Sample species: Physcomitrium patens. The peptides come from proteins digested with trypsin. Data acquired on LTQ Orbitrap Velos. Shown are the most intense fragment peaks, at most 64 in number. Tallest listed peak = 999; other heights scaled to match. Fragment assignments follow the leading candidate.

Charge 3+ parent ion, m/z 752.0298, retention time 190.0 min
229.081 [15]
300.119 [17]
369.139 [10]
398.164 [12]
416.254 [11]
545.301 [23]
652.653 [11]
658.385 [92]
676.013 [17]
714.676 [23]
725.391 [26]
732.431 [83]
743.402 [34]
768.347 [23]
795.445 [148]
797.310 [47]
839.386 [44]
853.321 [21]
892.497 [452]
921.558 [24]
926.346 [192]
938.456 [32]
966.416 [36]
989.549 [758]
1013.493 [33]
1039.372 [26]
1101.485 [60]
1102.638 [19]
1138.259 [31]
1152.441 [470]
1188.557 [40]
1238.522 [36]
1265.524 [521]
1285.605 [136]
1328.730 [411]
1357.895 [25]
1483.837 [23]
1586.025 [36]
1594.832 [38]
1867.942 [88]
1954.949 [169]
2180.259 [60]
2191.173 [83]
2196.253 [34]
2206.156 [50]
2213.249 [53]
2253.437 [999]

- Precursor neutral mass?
  From (m/z − 1.00728) × 3 we get 2253.068 Da.

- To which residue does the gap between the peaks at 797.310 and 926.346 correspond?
  The interval measures 129.036 and matches glutamate (E), residue mass 129.043.

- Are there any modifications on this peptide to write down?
  Yes - acetylation on the N-terminus.

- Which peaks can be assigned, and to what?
  545.30 [y_4]; 658.39 [y_5 +L]; 795.45 [y_6 +H]; 892.50 [y_7 +P]; 989.55 [y_8 +P]; 1102.64 [y_9 +L]; 1328.73 [y_11 +PE]; 1594.83 [y_13 +HE]; 1867.94 [y_16 +SGE]; 1954.95 [y_17 +S]; 1013.49 [y_18²⁺ +A]; 229.08 [b_2 +(+42.01)-AD]; 300.12 [b_3 +A]; 797.31 [b_8]; 926.35 [b_9 +E]; 1152.44 [b_11 +PE]; 1265.52 [b_12 +L]; 369.14 [b_4-H2O]

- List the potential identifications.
  (+42.01)-ADASSGEHEPELPPHLELQR (confidence 99%)

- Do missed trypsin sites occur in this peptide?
  None present.

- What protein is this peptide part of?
  DNA-directed RNA polymerases I and III subunit RPAC1 (LOC112282448, A9T5P0), residues 2 to 21.

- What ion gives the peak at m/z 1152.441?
  The annotation at m/z 1152.441 is b_11, which stands for the first 11 residues (ADASSGEHEPE), charge 1+.

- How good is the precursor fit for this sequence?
  Calculated m/z: 752.0293; error: +0.6 ppm.